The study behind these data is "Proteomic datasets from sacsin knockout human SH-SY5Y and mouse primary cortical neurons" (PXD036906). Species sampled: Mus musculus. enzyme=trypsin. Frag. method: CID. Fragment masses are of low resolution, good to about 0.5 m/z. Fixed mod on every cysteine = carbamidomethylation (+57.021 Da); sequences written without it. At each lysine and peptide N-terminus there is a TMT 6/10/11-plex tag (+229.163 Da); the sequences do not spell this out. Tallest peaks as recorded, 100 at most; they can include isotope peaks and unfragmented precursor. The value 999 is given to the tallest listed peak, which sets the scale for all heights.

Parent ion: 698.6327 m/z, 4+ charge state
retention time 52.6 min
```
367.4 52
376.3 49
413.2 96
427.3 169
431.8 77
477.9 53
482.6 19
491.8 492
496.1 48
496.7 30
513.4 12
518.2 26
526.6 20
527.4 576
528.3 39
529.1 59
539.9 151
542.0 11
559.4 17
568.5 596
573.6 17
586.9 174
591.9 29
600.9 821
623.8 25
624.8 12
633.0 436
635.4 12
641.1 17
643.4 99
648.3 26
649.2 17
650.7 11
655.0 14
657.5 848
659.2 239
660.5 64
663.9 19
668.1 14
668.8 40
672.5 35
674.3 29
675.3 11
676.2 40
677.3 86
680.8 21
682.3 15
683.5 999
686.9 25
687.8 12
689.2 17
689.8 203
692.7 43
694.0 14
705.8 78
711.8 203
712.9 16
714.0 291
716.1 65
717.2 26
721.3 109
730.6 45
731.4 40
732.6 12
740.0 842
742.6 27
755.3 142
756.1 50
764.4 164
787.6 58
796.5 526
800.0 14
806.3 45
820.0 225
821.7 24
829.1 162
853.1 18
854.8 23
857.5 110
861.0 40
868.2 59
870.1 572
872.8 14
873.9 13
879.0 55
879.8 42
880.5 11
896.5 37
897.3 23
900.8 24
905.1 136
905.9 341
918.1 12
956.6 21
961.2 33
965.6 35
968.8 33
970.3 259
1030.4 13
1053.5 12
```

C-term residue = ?
Residue: lysine (K).

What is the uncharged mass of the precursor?
Using (m/z − 1.00728) × 4, the mass is 2790.502 Da.

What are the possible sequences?
VGGTDGHEAFLLTEGSEEKK
Estimated confidence: 0.99

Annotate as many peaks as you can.
376.3 y(1)
539.9 y(5)++
568.5 y(6)++
633.0 y(7)++
683.5 y(8)++
740.0 y(9)++
796.5 y(10)++
870.1 y(11)++
905.9 y(12)++
970.3 y(13)++
711.8 y(15)+++
659.2 b(5)
427.3 b(7)++
491.8 b(8)++
527.4 b(9)++
600.9 b(10)++
657.5 b(11)++
714.0 b(12)++
764.4 b(13)++
829.1 b(14)++
857.5 b(15)++
755.3 b(13)-H2O++
820.0 b(14)-H2O++

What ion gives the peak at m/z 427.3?
mz=427.3; ion=b(7)++; description=the first 7 residues (VGGTDGH), charge 2+

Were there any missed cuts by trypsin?
1: after K19.

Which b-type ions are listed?
b5, b7, b8, b9, b10, b11, b12, b13, b14 and b15.

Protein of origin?
Mitofusin-2 (Mfn2, Q80U63), residues 136 to 155.